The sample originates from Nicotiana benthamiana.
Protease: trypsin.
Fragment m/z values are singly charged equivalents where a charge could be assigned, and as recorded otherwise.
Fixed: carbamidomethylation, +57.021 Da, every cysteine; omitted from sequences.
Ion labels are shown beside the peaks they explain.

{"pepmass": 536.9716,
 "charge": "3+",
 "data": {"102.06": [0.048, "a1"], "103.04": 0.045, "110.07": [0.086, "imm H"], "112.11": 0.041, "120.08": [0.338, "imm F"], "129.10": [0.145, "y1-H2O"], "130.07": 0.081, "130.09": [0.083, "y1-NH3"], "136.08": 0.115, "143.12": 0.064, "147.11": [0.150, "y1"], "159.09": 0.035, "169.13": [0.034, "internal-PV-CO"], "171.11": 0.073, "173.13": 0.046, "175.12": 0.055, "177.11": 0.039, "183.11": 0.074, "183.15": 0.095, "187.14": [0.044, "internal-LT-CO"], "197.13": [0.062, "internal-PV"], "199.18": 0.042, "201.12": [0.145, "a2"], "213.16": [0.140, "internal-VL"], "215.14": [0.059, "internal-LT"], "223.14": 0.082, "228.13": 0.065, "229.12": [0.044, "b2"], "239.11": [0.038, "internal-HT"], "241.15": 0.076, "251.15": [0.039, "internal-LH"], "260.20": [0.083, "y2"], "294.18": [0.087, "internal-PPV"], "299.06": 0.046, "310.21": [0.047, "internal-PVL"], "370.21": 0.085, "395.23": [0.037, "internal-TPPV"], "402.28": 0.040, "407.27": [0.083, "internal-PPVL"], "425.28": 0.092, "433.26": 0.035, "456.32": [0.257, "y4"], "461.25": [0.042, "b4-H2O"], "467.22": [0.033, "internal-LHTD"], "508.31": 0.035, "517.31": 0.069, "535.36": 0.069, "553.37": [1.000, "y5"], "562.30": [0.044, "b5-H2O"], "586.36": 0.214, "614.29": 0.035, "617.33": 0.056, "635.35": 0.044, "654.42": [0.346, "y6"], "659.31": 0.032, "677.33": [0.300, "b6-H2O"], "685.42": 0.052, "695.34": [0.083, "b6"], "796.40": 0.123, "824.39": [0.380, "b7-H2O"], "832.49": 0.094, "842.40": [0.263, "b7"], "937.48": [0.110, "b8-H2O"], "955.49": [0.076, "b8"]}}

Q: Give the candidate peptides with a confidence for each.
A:
  EVLHTDFLTPPVLK (0.99)

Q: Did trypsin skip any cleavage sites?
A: No missed cleavages.